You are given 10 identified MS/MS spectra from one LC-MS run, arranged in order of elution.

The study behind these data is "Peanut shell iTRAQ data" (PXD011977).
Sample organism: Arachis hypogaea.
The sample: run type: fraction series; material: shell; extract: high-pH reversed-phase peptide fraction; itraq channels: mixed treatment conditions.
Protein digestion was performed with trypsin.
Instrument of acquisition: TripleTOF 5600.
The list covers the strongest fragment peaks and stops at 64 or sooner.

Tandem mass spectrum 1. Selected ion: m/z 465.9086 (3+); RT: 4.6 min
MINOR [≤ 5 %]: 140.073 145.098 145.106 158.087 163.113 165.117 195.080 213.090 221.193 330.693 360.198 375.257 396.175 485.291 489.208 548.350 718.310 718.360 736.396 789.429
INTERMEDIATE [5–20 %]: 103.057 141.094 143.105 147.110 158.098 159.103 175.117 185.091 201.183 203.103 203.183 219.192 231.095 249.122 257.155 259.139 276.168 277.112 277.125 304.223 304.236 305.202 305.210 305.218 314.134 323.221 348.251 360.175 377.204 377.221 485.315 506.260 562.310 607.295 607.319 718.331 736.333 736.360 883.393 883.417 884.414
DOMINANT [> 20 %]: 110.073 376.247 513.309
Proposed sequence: (itraq8)-AHFETETTR
Confidence in the match: 99%
PTMs: an iTRAQ 8-plex tag on the N-terminus; Monoisotopic mass: 1394.7097 Da; Precursor mass error: -4.1 ppm; Measured neutral mass: 1394.704 Da; Order not shown by the fragments: none
Matched peaks:
b1+: 376.25
imm(H): 110.07
b2+: 513.31
y1+: 175.12
y6+: 736.36
y5+: 607.30
a2+: 485.32
int(TT-H2O): 185.09
b2++: 257.16
a1+: 348.25
y4+: 506.26
y3+: 377.22
int(TT): 203.10
y7+: 883.42
y6-H2O+: 718.33
y2-NH3+: 259.14
y2+: 276.17
b4+: 789.43
b3++: 330.69

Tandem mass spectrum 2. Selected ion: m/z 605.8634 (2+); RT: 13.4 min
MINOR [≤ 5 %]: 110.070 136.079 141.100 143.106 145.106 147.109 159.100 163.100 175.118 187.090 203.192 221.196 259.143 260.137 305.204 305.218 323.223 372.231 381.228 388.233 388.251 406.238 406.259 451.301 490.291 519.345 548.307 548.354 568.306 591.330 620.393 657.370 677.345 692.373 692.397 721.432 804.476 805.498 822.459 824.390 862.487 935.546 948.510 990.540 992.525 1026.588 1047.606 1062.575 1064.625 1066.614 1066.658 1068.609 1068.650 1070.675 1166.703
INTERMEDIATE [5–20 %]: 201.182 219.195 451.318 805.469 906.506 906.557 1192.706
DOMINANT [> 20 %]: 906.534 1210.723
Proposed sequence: (itraq8)-TLTTTLTR
Confidence in the match: 90%
PTMs: an iTRAQ 8-plex tag on the N-terminus; Monoisotopic mass: 1209.7236 Da; Precursor mass error: -9.3 ppm; Protein match: E1 ubiquitin-activating enzyme (Ahy_A07g032472, A0A445C6Y4); Protein's organism: Arachis hypogaea; Measured neutral mass: 1209.712 Da; Order not shown by the fragments: T5-T7
Matched peaks:
precursor+: 1210.72
y7+: 805.47
b1+: 406.26
y1+: 175.12
y4+: 490.29
y6+: 692.40
b2+: 519.35
y2-NH3+: 259.14
b3+: 620.39
b5-H2O+: 804.48
y3-NH3+: 372.23
b4+: 721.43

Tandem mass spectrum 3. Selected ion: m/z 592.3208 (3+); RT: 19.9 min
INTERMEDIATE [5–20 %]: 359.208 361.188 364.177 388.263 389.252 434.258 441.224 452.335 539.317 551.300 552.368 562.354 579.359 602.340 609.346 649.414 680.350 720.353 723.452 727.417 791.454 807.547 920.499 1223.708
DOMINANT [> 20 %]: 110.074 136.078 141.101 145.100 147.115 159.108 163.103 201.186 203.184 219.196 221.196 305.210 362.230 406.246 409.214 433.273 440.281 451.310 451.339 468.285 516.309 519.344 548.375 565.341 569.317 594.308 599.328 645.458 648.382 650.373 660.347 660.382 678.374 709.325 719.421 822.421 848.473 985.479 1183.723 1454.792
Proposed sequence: (itraq8)-TIEAEAEFEK(itraq8)
Confidence in the match: 90%
PTMs: an iTRAQ 8-plex tag on the N-terminus and an iTRAQ 8-plex tag on K10; Monoisotopic mass: 1773.9610 Da; Precursor mass error: -11.5 ppm; Measured neutral mass: 1773.941 Da; Order not shown by the fragments: T1-I2, A6-E7, F8-E9
Matched peaks:
y1+: 451.31
cleaved tag: 305.21
b4+: 719.42
b5+: 848.47
b2+: 519.34
b3+: 648.38
y3+: 727.42
y2-H2O+: 562.35

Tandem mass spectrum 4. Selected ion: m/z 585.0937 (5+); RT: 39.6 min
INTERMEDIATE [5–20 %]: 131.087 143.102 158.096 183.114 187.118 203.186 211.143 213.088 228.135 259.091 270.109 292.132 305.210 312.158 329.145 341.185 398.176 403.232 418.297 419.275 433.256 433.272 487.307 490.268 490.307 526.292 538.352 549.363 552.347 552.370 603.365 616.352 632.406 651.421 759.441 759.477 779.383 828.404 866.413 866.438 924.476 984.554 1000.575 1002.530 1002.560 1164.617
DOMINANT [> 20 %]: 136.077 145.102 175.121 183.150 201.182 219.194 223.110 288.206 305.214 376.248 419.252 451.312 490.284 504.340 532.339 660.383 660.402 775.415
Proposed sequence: (itraq8)-NLQVTASYPDGQSYQVSYNVDLR
Confidence in the match: 90%
PTMs: an iTRAQ 8-plex tag on the N-terminus; Monoisotopic mass: 2920.4510 Da; Precursor mass error: -6.4 ppm; Measured neutral mass: 2920.432 Da; Order not shown by the fragments: T5-V16, S17-Y18, N19-V20
Matched peaks:
imm(Y): 136.08
b1+: 419.25
y2+: 288.21
b3+: 660.40
b2+: 532.34
y1+: 175.12
cleaved tag: 305.21
a2+: 504.34
y7+: 866.44
y5+: 616.35
b7-H2O+: 1000.58
int(PDG): 270.11
b8-NH3+: 1164.62
b4+: 759.48
y3+: 403.23
a3+: 632.41
int(NVD): 329.15

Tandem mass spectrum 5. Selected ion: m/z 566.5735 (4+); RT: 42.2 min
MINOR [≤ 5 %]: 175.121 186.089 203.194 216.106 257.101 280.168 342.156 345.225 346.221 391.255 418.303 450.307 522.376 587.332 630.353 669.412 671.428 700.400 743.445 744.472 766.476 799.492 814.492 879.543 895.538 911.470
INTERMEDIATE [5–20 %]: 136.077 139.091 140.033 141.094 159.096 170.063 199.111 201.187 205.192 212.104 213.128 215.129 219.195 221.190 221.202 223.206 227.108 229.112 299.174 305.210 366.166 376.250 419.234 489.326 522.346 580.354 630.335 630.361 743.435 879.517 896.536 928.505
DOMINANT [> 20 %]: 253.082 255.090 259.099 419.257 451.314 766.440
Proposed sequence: (itraq8)-NPNLANLLVDPEFAK(itraq8)
Confidence in the match: 99%
PTMs: an iTRAQ 8-plex tag on the N-terminus and an iTRAQ 8-plex tag on K15; Monoisotopic mass: 2262.2833 Da; Precursor mass error: -8.1 ppm; Measured neutral mass: 2262.265 Da; Order not shown by the fragments: P2-N3, A5-N6, L7-E12
Matched peaks:
y1+: 451.31
b1+: 419.26
y2+: 522.35
b4+: 743.44
cleaved tag: 305.21
b6+: 928.51
y3+: 669.41
a1+: 391.26
b6-NH3+: 911.47
b3+: 630.35

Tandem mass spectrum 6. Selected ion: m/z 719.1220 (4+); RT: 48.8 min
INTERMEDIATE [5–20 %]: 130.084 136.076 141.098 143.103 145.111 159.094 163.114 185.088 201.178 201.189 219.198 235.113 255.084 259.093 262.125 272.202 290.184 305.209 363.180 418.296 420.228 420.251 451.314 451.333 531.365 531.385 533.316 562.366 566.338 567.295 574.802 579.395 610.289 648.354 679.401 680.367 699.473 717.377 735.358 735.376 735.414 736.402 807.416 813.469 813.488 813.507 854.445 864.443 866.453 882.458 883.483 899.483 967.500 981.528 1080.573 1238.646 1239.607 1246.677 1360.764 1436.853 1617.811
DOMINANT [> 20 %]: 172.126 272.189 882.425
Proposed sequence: (itraq8)-DIDSFVAADFNLIGYDPHQK(itraq8)
Confidence in the match: 90%
PTMs: an iTRAQ 8-plex tag on the N-terminus and an iTRAQ 8-plex tag on K20; Monoisotopic mass: 2872.4857 Da; Precursor mass error: -9.3 ppm; Measured neutral mass: 2872.459 Da; Order not shown by the fragments: D1-I2, A7-I13, G14-D16, P17-Q19
Matched peaks:
y1+: 451.31
b3+: 648.35
b5-H2O+: 864.44
b6+: 981.53
b4-H2O+: 717.38
b2+: 533.32
y4+: 813.49
b4+: 735.38
imm(Y): 136.08
b5+: 882.46
y7++: 574.80
y10-NH3++: 736.40

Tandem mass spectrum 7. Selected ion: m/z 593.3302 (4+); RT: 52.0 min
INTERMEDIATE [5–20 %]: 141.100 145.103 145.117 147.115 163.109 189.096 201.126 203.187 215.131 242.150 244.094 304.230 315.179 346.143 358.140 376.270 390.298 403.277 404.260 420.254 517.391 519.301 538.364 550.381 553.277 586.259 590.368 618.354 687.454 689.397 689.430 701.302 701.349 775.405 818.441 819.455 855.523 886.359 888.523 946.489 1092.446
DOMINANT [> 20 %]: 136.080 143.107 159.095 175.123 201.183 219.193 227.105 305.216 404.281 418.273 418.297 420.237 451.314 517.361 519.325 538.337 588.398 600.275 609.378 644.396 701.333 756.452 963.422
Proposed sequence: (itraq8)-LPEMIDQGDVLVFASK(itraq8)
Confidence in the match: 90%
PTMs: an iTRAQ 8-plex tag on the N-terminus and an iTRAQ 8-plex tag on K16; Monoisotopic mass: 2369.3126 Da; Precursor mass error: -8.8 ppm; Measured neutral mass: 2369.292 Da; Order not shown by the fragments: P2-E3, M4-I5, D6-L11, A14-S15
Matched peaks:
b1+: 418.30
y1+: 451.31
b3+: 644.40
y3+: 609.38
y4+: 756.45
a1+: 390.30
y5+: 855.52
b5+: 888.52

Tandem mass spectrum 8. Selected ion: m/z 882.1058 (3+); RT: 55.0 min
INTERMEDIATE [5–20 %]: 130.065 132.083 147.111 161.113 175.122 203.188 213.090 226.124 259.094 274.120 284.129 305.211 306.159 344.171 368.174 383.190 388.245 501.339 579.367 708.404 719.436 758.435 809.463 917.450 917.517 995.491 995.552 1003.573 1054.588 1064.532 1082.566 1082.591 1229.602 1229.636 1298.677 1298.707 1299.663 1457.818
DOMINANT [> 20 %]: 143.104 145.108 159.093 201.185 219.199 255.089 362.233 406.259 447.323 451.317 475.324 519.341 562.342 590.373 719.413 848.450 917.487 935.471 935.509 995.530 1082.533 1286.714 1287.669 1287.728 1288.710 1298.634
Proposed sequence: (itraq8)-TLAEESFFSWFGETEQK(itraq8)
Confidence in the match: 99%
PTMs: an iTRAQ 8-plex tag on the N-terminus and an iTRAQ 8-plex tag on K17; Monoisotopic mass: 2643.3318 Da; Precursor mass error: -13.7 ppm; Protein match: NAP1-related protein (Ahy_B04g073274, A0A444ZQ09); Protein's organism: Arachis hypogaea; Measured neutral mass: 2643.296 Da; Order not shown by the fragments: S9-F11, G12-E13, T14-E15
Matched peaks:
imm(W): 159.09
y1+: 451.32
b3+: 590.37
b6-H2O+: 917.49
b5+: 848.45
b2+: 519.34
b1+: 406.26
b4+: 719.41
b6+: 935.51
y6+: 995.53
y2-NH3+: 562.34
cleaved tag: 305.21
b7+: 1082.57
y2+: 579.37
y4+: 809.46
b9-H2O+: 1298.68
b8+: 1229.64
b2-H2O+: 501.34

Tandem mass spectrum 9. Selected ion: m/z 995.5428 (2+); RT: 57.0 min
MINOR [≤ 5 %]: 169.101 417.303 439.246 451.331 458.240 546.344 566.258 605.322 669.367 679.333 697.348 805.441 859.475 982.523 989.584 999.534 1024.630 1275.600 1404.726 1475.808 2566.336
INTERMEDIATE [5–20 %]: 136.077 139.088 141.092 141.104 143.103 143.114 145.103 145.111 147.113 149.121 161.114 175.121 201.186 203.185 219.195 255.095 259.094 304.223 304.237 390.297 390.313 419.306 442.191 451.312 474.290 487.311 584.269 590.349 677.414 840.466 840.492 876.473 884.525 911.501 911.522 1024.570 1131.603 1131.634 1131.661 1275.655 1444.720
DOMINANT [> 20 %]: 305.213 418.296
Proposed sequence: (itraq8)-LPAASDAALASLMWIR
Confidence in the match: 99%
PTMs: an iTRAQ 8-plex tag on the N-terminus; Monoisotopic mass: 1989.1024 Da; Precursor mass error: -15.8 ppm; Measured neutral mass: 1989.071 Da; Order not shown by the fragments: P2-A3, A4-D6, A7-L9, S11-L12, M13-I15
Matched peaks:
b1+: 418.30
cleaved tag: 305.21
a1+: 390.30
y10+: 1131.63
y1+: 175.12
y7+: 876.47
int(PAASD): 442.19
y6+: 805.44
y4+: 605.32
y13+: 1404.73
b6+: 859.48

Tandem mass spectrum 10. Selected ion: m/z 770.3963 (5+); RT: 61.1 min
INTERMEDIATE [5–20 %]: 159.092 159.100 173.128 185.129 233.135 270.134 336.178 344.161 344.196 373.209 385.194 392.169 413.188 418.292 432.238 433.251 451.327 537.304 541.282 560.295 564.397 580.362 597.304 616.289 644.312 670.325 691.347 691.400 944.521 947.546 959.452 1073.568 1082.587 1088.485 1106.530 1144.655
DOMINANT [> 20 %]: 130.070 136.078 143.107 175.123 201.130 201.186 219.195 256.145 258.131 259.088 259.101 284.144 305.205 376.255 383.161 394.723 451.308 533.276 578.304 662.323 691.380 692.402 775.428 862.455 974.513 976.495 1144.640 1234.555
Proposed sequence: (itraq8)-ASDIPWVALIGQSVSIATAQSGSAGAENSLETAWR
Confidence in the match: 90%
PTMs: an iTRAQ 8-plex tag on the N-terminus; Monoisotopic mass: 3846.9695 Da; Precursor mass error: -6.3 ppm; Measured neutral mass: 3846.945 Da; Order not shown by the fragments: S2-D3, P5-W6, V7-A8, L9-E27, A33-W34
Matched peaks:
b3+: 578.30
y8+: 976.50
b6+: 974.51
y5+: 662.32
y6+: 775.43
y4+: 533.28
y7+: 862.46
b1+: 376.26
b8+: 1144.64
y1+: 175.12
int(AQSG): 344.16
imm(W): 159.09
y8-NH3+: 959.45
b4+: 691.40
y9-NH3+: 1088.49
y3+: 432.24
b3-H2O+: 560.30
int(SIAT): 373.21
y5-H2O+: 644.31